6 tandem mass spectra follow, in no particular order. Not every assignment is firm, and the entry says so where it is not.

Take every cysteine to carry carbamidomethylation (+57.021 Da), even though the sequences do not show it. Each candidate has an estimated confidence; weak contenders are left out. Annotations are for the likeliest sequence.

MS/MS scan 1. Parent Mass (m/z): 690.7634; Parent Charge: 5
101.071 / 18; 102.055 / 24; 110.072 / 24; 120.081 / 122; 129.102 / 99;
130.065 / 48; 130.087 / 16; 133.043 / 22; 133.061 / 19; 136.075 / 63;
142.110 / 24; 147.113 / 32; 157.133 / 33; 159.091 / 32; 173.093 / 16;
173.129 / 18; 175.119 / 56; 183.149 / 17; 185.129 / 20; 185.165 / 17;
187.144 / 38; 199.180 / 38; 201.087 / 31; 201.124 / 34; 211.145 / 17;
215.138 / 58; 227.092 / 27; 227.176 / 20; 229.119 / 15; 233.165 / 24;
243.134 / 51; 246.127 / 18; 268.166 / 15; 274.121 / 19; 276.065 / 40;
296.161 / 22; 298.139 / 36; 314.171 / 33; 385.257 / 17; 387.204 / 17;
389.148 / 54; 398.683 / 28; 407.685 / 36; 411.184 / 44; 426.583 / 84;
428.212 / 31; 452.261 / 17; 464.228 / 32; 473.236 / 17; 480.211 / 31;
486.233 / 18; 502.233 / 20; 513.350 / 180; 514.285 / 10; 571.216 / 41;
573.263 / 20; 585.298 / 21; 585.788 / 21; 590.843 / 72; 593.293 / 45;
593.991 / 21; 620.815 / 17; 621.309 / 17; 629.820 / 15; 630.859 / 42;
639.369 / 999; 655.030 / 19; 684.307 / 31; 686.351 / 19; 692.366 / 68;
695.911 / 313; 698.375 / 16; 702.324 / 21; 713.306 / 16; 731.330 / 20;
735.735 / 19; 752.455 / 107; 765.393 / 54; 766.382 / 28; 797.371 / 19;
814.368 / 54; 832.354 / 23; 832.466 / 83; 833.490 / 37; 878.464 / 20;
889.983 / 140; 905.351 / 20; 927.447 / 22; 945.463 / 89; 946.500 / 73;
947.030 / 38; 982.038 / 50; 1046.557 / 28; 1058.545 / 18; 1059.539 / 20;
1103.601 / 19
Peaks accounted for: 175.12 is y1; 385.26 is y3; 513.35 is y4; 590.84 is y10++; 639.37 is y11++; 426.58 is y11+++; 695.91 is y12++; 752.46 is y13++; 832.47 is y14++; 889.98 is y15++; 982.04 is y17++; 655.03 is y17+++; 1046.56 is y18++; 735.74 is y19+++; 630.86 is y11-NH3++; 157.13 is int AL-CO; 173.09 is int EA-CO; 183.15 is int LP-CO; 185.13 is int AL; 187.14 is int TL-CO; 199.18 is int LL-CO; 201.09 is int EA; 201.12 is int LD-CO; 211.15 is int LP; 215.14 is int TL; 227.18 is int LL; 229.12 is int LD; 243.13 is int LE; 246.13 is int CI-CO; 274.12 is int CI; 276.07 is int DC; 296.16 is int PPT; 314.17 is int LEA; 387.20 is int CIL; 389.15 is int LDC; 452.26 is int PPTR; 502.23 is int LDCI; 102.06 is Imm-E; 133.04 is Imm-C(cam)
Candidates:
1. [Carbamyl]-TRKDGNASGTTLLEALDCILPPTRPTDKPLR (confidence 90%)
Formula: C146H249N45O49S
Precursor error: -8.4 ppm
Explained intensity: 61%
Bond coverage: 12 of 30

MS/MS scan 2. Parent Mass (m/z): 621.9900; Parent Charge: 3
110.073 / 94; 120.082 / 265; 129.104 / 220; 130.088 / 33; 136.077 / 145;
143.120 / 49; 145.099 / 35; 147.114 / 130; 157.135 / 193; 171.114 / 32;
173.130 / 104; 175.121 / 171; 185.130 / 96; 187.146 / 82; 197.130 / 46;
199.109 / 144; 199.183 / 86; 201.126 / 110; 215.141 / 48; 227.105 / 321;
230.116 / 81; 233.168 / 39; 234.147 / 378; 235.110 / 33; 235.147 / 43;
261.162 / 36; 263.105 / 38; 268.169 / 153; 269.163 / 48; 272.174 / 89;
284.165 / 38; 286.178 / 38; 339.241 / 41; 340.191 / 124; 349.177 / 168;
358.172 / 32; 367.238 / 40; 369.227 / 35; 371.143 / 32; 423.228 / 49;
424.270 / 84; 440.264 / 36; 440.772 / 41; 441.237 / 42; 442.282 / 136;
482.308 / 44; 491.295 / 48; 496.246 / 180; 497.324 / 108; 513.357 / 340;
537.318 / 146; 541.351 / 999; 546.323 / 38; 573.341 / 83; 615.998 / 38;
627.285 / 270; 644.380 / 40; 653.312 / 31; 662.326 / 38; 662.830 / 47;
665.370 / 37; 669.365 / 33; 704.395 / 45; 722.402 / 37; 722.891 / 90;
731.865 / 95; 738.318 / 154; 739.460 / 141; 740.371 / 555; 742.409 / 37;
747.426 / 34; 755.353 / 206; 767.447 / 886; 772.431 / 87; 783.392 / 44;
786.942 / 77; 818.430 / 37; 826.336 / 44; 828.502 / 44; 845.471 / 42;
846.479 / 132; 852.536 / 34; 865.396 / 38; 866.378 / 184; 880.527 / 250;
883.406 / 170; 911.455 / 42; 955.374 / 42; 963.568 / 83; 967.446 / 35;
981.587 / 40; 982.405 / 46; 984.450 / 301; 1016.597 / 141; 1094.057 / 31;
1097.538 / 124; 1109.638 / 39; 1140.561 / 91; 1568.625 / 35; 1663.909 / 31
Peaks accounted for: 147.11 is y1; 234.15 is y2; 349.18 is y3; 496.25 is y4; 627.29 is y5; 755.35 is y6; 883.41 is y7; 984.45 is y8; 1097.54 is y9; 662.33 is y11++; 442.28 is b4; 541.35 is b5; 767.45 is b7; 880.53 is b8; 440.77 is b8++; 981.59 is b9; 491.30 is b9++; 1109.64 is b10; 129.10 is y1-H2O; 130.09 is y1-NH3; 738.32 is y6-NH3; 865.40 is y7-H2O; 866.38 is y7-NH3; 967.45 is y8-NH3; 653.31 is y11-H2O++; 424.27 is b4-H2O; 963.57 is b9-H2O; 546.32 is b10-H2O++; 513.36 is a5; 852.54 is a8; 616.00 is p-H2O+++; 157.14 is int AL-CO; 173.13 is int TV-CO; 185.13 is int AL; 187.15 is int LT-CO; 197.13 is int VP; 199.11 is int PE-CO; 201.13 is int TV; 215.14 is int LT; 227.11 is int PE; 230.12 is int TQ; 235.11 is int FD-CO; 263.11 is int FD; 268.17 is int ALT-H2O; 286.18 is int ALT; 340.19 is int PEL; 441.24 is int PELT; 120.08 is Imm-F; 662.83 is y11++ iso1
Candidates:
1. RALTVPELTQQMFDSK (confidence 90%)
Formula: C81H134N22O26S
Precursor error: -4.2 ppm
Explained intensity: 68%
Bond coverage: 11 of 15

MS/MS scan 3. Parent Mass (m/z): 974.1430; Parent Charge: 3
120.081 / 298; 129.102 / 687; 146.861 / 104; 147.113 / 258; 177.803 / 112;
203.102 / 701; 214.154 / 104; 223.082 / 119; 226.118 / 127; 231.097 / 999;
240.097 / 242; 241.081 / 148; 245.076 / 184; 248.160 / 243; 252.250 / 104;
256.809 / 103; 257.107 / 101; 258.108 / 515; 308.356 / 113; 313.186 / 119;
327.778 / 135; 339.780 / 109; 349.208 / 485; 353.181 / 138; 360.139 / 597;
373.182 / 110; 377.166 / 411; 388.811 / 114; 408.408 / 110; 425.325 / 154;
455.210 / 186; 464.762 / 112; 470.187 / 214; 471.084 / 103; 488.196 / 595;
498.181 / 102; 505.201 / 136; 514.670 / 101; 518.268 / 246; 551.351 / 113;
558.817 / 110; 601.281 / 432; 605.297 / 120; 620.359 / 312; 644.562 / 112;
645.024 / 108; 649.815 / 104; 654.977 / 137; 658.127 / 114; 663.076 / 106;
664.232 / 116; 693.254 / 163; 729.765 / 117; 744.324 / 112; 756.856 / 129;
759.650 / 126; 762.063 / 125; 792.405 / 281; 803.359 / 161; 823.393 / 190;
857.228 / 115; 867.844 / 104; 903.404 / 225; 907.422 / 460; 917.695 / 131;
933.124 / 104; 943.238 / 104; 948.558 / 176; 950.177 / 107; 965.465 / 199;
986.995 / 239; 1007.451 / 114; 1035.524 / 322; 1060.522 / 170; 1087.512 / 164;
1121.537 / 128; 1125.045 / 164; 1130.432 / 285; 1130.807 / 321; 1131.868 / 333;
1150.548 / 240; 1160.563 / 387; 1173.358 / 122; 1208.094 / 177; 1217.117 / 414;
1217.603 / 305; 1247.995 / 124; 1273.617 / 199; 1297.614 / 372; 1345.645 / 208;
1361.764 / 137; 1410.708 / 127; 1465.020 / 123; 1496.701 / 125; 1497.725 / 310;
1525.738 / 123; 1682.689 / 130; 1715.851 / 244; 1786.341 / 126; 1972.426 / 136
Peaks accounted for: 147.11 is y1; 248.16 is y2; 349.21 is y3; 620.36 is y6; 792.41 is y8; 907.42 is y9; 1035.52 is y10; 518.27 is y10++; 1150.55 is y11; 1297.61 is y12; 1410.71 is y13; 1497.73 is y14; 1715.85 is y16; 987.00 is y18++; 1060.52 is y19++; 1125.05 is y20++; 1160.56 is y21++; 1217.12 is y22++; 1345.65 is y24++; 231.10 is b2; 360.14 is b3; 488.20 is b4; 601.28 is b5; 129.10 is y1-H2O; 1208.09 is y22-H2O++; 470.19 is b4-H2O; 203.10 is a2; 240.10 is int EQ-H2O; 258.11 is int EQ; 313.19 is int QIA; 120.08 is Imm-F
Candidates:
1. TEEQIAEFKEAFSLFDKDGDGTITTK (confidence 99%)
Formula: C129H198N30O47
Precursor error: +1.6 ppm
Explained intensity: 53%
Bond coverage: 19 of 25

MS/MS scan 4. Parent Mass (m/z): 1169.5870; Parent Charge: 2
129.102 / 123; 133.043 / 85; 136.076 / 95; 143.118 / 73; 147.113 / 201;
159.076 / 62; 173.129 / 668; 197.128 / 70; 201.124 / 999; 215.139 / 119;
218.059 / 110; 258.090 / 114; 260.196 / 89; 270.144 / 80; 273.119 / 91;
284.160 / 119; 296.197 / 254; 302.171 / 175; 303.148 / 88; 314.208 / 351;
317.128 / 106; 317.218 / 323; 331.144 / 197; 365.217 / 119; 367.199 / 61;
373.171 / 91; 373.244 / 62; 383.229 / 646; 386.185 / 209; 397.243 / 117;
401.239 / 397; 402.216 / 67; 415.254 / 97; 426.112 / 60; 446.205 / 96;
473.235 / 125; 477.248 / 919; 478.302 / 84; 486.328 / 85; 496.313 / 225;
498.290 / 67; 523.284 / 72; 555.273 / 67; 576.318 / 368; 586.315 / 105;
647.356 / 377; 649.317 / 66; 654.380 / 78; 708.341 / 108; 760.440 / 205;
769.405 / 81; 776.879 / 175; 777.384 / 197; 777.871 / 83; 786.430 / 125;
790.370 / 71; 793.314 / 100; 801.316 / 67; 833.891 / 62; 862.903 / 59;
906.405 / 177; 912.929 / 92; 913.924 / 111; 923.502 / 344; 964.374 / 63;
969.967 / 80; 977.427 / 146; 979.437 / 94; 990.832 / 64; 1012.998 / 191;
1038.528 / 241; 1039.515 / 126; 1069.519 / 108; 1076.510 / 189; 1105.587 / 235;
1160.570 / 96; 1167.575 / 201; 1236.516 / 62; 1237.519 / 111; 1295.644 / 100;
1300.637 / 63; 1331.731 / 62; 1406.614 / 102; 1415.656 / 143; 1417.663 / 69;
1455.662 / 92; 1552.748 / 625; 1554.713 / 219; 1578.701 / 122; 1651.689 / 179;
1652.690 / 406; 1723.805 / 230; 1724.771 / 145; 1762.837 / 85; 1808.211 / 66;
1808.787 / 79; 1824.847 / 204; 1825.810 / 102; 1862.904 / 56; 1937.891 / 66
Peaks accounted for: 147.11 is y1; 260.20 is y2; 317.22 is y3; 477.25 is y4; 576.32 is y5; 647.36 is y6; 760.44 is y7; 923.50 is y8; 1038.53 is y9; 1167.58 is y10; 1295.64 is y11; 1552.75 is y13; 776.88 is y13++; 833.89 is y14++; 1723.81 is y15; 1824.85 is y16; 912.93 is y16++; 1013.00 is y18++; 1069.52 is y19++; 201.12 is b2; 314.21 is b3; 401.24 is b4; 786.43 is b8; 586.32 is b11++; 1300.64 is b12; 1415.66 is b13; 708.34 is b13++; 1762.84 is b16; 129.10 is y1-H2O; 296.20 is b3-H2O; 383.23 is b4-H2O; 496.31 is b5-H2O; 654.38 is b7-H2O; 769.41 is b8-NH3; 173.13 is a2; 373.24 is a4; 1160.57 is p-H2O++; 159.08 is int TG; 197.13 is int LT-H2O; 215.14 is int LT; 218.06 is int CG; 258.09 is int PC; 273.12 is int TGN; 284.16 is int SLT-H2O; 302.17 is int SLT; 317.13 is int VCG; 331.14 is int AVC; 373.17 is int KED; 386.19 is int PCK; 415.25 is int LSLT; 793.31 is int PCKEDY; 133.04 is Imm-C(cam); 136.08 is Imm-Y; 777.38 is y13++ iso1
Candidates:
1. TVLSLTGNPCKEDYLAVCGLK (confidence 90%)
Formula: C101H168N26O33S2
Precursor error: -4.9 ppm
Explained intensity: 71%
Bond coverage: 18 of 20

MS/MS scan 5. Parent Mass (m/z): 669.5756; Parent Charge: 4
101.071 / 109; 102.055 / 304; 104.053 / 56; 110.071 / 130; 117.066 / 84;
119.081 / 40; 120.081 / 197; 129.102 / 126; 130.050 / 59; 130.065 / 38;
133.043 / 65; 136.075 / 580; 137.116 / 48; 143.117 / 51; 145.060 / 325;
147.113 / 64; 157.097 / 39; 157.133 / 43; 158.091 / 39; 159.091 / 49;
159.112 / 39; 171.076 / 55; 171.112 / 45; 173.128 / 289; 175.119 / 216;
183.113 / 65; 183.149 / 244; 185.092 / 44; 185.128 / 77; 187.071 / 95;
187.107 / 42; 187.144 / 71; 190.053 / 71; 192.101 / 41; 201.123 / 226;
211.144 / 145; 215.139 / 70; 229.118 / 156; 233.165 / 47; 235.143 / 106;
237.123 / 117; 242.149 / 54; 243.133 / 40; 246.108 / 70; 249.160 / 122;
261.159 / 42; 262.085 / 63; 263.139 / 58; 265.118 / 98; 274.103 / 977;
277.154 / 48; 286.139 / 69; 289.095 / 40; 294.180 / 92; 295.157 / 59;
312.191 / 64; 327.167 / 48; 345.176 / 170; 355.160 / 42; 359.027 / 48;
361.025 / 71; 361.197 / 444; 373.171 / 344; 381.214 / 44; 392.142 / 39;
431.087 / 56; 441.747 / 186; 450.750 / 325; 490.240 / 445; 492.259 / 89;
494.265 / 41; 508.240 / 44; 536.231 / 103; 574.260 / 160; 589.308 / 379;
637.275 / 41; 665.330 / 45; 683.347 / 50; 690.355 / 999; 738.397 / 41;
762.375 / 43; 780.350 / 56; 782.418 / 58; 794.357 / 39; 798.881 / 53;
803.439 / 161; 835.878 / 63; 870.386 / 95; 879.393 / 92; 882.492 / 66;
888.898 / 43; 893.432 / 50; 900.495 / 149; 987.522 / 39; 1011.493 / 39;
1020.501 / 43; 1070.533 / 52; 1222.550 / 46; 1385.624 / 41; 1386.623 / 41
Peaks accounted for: 175.12 is y1; 361.20 is y2; 490.24 is y3; 589.31 is y4; 295.16 is y4++; 690.36 is y5; 803.44 is y6; 900.50 is y7; 450.75 is y7++; 987.52 is y8; 494.27 is y8++; 1070.53 is y18++; 145.06 is b2; 274.10 is b3; 373.17 is b4; 536.23 is b5; 637.28 is b6; 794.36 is b14++; 158.09 is y1-NH3; 441.75 is y7-H2O++; 1011.49 is y17-NH3++; 355.16 is b4-H2O; 835.88 is b15-H2O++; 879.39 is b16-H2O++; 117.07 is a2; 246.11 is a3; 345.18 is a4; 508.24 is a5; 157.10 is int PS-CO; 173.13 is int SL-CO; 183.11 is int SL-H2O; 183.15 is int PL-CO; 185.09 is int PS; 187.07 is int GE; 187.14 is int LT-CO; 201.12 is int SL; 211.14 is int PL; 215.14 is int LT; 229.12 is int EV; 235.14 is int VY-CO; 237.12 is int YT-CO; 262.09 is int TC; 263.14 is int VY; 265.12 is int YT; 286.14 is int GEV; 289.10 is int CQ; 294.18 is int PLT-H2O; 312.19 is int PLT; 101.07 is Imm-Q; 102.06 is Imm-E; 110.07 is Imm-H; 133.04 is Imm-C(cam); 136.08 is Imm-Y; 159.09 is Imm-W
Candidates:
1. SGEVYTCQVEHPSLTSPLTVEWR (confidence 99%)
Formula: C117H179N31O39S
Precursor error: +1.3 ppm
Explained intensity: 77%
Bond coverage: 14 of 22

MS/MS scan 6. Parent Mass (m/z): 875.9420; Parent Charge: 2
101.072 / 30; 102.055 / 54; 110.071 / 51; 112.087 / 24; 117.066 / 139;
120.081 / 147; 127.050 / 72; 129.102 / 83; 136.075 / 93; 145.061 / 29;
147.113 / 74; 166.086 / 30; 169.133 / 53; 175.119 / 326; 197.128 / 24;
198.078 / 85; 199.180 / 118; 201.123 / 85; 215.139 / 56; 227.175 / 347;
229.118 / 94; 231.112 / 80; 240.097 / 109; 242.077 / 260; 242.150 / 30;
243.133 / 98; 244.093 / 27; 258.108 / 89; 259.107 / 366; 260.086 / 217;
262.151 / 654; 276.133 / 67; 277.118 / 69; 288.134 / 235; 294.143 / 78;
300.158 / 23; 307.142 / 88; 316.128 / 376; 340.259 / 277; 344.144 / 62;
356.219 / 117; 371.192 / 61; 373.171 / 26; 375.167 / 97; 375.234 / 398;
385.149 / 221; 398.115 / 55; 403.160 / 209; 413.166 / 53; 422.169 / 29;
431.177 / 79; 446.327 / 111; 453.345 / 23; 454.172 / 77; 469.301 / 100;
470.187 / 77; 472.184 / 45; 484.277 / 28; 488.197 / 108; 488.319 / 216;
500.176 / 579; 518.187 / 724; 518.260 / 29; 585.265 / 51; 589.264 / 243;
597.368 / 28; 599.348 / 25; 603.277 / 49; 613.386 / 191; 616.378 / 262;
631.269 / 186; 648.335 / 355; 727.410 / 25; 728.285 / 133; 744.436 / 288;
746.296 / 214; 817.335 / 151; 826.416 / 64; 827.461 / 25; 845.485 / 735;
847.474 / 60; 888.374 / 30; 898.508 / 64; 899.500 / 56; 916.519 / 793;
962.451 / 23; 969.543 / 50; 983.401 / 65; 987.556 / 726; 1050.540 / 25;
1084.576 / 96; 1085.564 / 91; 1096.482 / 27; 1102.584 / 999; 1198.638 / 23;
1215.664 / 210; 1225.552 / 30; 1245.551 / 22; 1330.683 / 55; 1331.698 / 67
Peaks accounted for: 175.12 is y1; 262.15 is y2; 375.23 is y3; 488.32 is y4; 616.38 is y5; 744.44 is y6; 845.49 is y7; 916.52 is y8; 987.56 is y9; 1102.58 is y10; 1215.66 is y11; 1330.68 is y12; 277.12 is b2; 599.35 is y5-NH3; 727.41 is y6-NH3; 898.51 is y8-H2O; 899.50 is y8-NH3; 969.54 is y9-H2O; 1084.58 is y10-H2O; 1085.56 is y10-NH3; 1198.64 is y11-NH3; 259.11 is b2-H2O; 316.13 is b3-H2O; 403.16 is b4-H2O; 518.19 is b5-H2O; 631.27 is b6-H2O; 746.30 is b7-H2O; 817.34 is b8-H2O; 888.37 is b9-H2O; 102.06 is a1; 117.07 is int GS-CO; 127.05 is int GS-H2O; 145.06 is int GS; 199.18 is int LL-CO; 201.12 is int LS; 227.18 is int LL; 229.12 is int DL; 242.08 is int GSD-H2O; 242.15 is int QL; 258.11 is int DAA; 260.09 is int GSD; 300.16 is int LDA; 344.14 is int DLD; 371.19 is int LDAA; 373.17 is int GSDL; 431.18 is int SDLD; 101.07 is Imm-Q; 112.09 is Imm-R-NH3; 120.08 is Imm-F; 1331.70 is y12 iso1
Candidates:
1. Q[Deamidated]FGSDLDAATQQLLSR (confidence 55%)
2. QFGSDLDAATQQLLSR selected as M+1 (confidence 35%)

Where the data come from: Sample: Homo sapiens. Note that fragmentation was by HCD.